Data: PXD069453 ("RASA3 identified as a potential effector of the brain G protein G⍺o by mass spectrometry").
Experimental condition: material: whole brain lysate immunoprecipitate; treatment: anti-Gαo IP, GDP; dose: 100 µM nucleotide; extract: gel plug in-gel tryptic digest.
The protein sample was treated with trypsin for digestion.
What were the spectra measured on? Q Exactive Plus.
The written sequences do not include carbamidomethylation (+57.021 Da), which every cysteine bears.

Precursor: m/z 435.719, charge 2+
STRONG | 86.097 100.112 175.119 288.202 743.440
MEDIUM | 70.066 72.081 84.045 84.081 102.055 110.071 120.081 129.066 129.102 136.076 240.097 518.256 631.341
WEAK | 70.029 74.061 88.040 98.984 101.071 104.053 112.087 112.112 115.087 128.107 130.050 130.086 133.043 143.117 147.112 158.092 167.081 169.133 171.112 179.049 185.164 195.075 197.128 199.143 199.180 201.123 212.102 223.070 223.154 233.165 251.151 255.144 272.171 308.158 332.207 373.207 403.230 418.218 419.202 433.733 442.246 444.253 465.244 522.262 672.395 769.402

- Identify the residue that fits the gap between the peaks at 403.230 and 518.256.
  The spacing comes out at 115.026. That corresponds to aspartate (D), residue mass 115.027.

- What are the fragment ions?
  175.12: y1 +R | 288.20: y2 +L | 403.23: y3 +D | 518.26: y4 +D | 631.34: y5 +L | 240.10: b2 +[Gln->pyro-Glu]-QQ | 158.09: y1-NH3 | 223.07: b2-NH3 | 84.05: a1 | 212.10: a2 | 86.10: L/I immonium | 88.04: D immonium | 101.07: Q immonium | 112.09: R-NH3 immonium

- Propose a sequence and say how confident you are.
  [Gln->pyro-Glu]-QQLDDLR - 98%